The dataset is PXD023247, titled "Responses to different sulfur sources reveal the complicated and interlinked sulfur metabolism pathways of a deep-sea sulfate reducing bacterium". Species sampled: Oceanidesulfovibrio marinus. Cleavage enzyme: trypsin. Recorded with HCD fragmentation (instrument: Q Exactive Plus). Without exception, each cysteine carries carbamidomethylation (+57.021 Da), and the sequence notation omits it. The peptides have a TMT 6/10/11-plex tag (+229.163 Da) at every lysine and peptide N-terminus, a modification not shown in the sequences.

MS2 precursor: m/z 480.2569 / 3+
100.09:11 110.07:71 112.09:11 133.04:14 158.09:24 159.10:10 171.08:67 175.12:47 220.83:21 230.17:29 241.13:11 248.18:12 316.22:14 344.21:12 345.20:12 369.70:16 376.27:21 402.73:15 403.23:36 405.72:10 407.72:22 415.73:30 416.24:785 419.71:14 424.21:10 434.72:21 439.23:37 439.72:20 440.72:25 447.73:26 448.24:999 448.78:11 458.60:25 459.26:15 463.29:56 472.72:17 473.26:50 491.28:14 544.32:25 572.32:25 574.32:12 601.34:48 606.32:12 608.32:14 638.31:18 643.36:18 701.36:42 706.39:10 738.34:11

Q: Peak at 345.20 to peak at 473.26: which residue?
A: It works out to 128.06, which fits glutamine (Q) (residue mass 128.06).

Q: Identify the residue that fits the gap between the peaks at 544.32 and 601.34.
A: Here the gap is 57.02, a match for glycine (G) with its residue mass of 57.02.

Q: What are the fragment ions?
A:
110.07,H immonium
112.09,R-NH3 immonium
158.09,y1-NH3
175.12,y1
230.17,whole tag
345.20,b1
369.70,y8²⁺
419.71,b5²⁺
473.26,b2
544.32,y6
601.34,y7
701.36,b4

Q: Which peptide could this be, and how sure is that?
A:
- DQIDHGGALAGR | high

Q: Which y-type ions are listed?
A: y1, y6, y7 and y8.

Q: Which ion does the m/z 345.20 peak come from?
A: The ion observed at m/z 345.20 is b1. It represents the first residue (D), charge 1+.

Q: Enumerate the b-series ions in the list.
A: b1, b2, b4 and b5.